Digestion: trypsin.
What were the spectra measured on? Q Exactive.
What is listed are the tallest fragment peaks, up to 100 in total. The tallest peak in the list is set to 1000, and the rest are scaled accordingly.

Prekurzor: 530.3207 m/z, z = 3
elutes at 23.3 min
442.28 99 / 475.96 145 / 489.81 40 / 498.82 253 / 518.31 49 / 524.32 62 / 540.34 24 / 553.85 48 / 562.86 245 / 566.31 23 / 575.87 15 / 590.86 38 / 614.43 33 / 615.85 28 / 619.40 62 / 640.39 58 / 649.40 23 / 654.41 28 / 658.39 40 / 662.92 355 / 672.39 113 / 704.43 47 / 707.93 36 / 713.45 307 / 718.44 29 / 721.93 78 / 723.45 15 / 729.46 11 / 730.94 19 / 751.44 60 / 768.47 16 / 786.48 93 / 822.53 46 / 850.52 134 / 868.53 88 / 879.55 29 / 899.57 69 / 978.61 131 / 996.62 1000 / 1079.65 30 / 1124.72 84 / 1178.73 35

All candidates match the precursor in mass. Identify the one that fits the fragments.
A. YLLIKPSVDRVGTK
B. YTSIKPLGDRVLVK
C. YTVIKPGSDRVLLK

B, that is, YTSIKPLGDRVLVK. Matches among the b and y ions: 2 for A, 15 for B and 3 for C.

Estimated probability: 99%
Fragment matches: 996.62: y9, 662.92: y12++, 713.45: y13++, 498.82: y9++, 562.86: y10++, 978.61: y9-H2O, 672.39: b12++, 442.28: y12+++, 786.48: y7, 1124.72: y10, 721.93: b13++, 899.57: y8, 619.40: y11++, 524.32: p-H2O+++, 553.85: y10-H2O++, 704.43: y13-H2O++, 489.81: y9-H2O++, 614.43: y5, 654.41: y12-NH3++, 615.85: b11++, 566.31: b10++, 768.47: y7-H2O, 729.46: y6